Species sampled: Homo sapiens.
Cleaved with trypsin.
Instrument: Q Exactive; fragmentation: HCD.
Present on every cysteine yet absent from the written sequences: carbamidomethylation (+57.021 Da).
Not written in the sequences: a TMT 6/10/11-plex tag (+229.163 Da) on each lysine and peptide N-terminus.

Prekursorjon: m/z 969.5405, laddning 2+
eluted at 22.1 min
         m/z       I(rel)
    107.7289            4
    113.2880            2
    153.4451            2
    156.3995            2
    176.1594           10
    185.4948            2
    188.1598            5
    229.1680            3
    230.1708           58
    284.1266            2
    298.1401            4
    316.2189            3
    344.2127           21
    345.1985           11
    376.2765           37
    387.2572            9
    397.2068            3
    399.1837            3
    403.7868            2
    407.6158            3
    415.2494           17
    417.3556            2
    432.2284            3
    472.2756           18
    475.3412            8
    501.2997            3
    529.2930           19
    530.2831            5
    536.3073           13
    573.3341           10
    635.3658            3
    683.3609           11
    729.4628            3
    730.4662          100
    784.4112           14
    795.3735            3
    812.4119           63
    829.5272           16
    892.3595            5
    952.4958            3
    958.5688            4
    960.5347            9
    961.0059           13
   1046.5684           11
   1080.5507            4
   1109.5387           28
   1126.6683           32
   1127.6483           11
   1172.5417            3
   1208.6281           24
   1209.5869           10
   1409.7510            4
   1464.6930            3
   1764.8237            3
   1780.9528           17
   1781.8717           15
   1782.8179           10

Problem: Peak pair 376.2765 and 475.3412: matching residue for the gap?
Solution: gap=99.0647; residue=valine (V); residue mass=99.0684

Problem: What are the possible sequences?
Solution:
  NAGGPGEPAEVPGTVK [firm, 99%]

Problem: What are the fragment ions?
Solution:
230.1708,cleaved tag
284.1266,PGE internal
298.1401,EPA internal
316.2189,a1
344.2127,b1
376.2765,y1
387.2572,a2
397.2068,PAEV internal
415.2494,b2
472.2756,b3
475.3412,y2
501.2997,a4
529.2930,b4
683.3609,b6
730.4662,y5
784.4112,a7
795.3735,b7-NH3
812.4119,b7
829.5272,y6
958.5688,y7
960.5347,p-H2O(2+)
1109.5387,b10
1126.6683,y9
1208.6281,b11